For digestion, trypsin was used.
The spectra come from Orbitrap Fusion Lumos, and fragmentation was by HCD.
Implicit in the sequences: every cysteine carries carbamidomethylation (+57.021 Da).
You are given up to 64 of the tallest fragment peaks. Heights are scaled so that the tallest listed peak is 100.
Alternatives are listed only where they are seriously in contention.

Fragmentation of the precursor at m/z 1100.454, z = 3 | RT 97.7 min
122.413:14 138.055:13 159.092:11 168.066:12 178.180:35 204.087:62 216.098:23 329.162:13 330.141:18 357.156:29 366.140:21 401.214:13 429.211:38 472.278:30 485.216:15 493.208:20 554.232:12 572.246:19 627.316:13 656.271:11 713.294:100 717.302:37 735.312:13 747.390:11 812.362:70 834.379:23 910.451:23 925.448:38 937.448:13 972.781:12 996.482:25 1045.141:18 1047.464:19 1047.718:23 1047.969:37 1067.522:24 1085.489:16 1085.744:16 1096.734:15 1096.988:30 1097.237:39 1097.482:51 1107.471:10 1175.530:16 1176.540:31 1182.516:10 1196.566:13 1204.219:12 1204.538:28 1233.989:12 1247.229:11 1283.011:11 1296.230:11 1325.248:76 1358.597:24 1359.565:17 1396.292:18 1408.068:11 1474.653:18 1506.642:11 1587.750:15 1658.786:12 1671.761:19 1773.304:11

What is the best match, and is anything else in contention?
  (ac)-AGWQSYVDNLM(ox)CDGCCQEAAIVGYCDAK | 99%

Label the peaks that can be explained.
* 159.092 = imm W
* 329.162 = a3
* 357.156 = b3
* 485.216 = b4
* 493.208 = y4
* 554.232 = b5-H2O
* 572.246 = b5
* 656.271 = y5
* 713.294 = y6
* 717.302 = b6-H2O
* 735.312 = b6
* 812.362 = y7
* 834.379 = b7
* 925.448 = y8
* 996.482 = y9
* 1067.522 = y10
* 1176.540 = b10
* 1196.566 = y11
* 1283.011 = y22^2
* 1408.068 = y24^2

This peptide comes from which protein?
Profilin-2 (PFN2, P35080, Homo sapiens), residues 2 to 29; number of other genes with the same peptide: 3.